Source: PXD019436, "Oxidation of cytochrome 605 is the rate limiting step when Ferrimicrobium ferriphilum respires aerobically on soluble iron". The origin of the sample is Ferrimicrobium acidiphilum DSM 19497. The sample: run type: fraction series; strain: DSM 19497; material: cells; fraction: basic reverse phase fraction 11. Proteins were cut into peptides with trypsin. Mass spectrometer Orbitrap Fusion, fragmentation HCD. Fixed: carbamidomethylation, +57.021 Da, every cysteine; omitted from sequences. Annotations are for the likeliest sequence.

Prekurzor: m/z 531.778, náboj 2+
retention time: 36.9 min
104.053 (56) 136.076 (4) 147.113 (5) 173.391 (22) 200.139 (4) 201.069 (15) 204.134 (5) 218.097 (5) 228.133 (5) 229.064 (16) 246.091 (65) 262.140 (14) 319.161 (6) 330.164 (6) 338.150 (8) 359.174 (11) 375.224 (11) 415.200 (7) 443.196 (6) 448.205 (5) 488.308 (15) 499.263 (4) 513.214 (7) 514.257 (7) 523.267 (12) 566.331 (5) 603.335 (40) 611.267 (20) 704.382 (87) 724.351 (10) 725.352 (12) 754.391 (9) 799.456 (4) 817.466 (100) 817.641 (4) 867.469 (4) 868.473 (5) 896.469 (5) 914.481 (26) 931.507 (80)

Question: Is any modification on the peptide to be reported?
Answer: Modifications to report: none.

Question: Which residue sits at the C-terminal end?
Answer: Lysine, symbol K.

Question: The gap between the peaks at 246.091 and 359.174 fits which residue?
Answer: The interval measures 113.083 and matches leucine or isoleucine (L/I), residue mass 113.084.

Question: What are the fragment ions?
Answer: y1 = 147.11, y2 = 262.14, y3 = 375.22, y4 = 488.31, y5 = 603.34, y6 = 704.38, y7 = 817.47, y8 = 931.51, b2 = 246.09, b3 = 359.17, y7-H2O = 799.46, y8-NH3 = 914.48, b2-NH3 = 229.06, b4-NH3 = 443.20, a2 = 218.10, p-NH3^2 = 523.27, internal-NL-CO = 200.14, internal-NL = 228.13, internal-LTD = 330.16, immonium M = 104.05

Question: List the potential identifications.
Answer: MNLTDLLDK 0.99
Likely also present: APVGGIAMGLIYEDGK/3 at m/z 530.94, with y2 = 204.13, y3 = 319.16, y4 = 448.21, b7 = 566.33, y5 = 611.27, y6 = 724.35, b9 = 754.39